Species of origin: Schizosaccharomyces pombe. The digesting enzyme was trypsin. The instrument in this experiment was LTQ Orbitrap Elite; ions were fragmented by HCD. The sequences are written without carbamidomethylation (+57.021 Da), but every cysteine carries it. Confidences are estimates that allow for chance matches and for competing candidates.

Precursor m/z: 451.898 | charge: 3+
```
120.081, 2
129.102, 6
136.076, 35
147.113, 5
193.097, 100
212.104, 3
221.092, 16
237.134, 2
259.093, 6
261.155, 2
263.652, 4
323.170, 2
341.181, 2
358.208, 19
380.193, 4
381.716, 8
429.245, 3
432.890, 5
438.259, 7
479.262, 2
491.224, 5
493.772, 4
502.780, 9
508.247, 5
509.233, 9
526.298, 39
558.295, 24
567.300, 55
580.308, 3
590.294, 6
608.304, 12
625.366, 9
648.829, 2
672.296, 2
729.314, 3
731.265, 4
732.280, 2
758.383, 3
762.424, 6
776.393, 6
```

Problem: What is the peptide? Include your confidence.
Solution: GYEEIHVPAPNK, 0.99

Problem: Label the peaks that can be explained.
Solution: 147.11 y1 | 261.16 y2 | 358.21 y3 | 429.25 y4 | 526.30 y5 | 263.65 y5²⁺ | 625.37 y6 | 762.42 y7 | 381.72 y7²⁺ | 438.26 y8²⁺ | 502.78 y9²⁺ | 567.30 y10²⁺ | 648.83 y11²⁺ | 432.89 y11³⁺ | 221.09 b2 | 729.31 b6 | 129.10 y1-H2O | 341.18 y3-NH3 | 493.77 y9-H2O²⁺ | 558.30 y10-H2O²⁺ | 193.10 a2 | 212.10 int PN | 237.13 int HV | 259.09 int EE | 380.19 int EIH | 479.26 int EIHV | 509.23 int EEIH | 136.08 imm. Y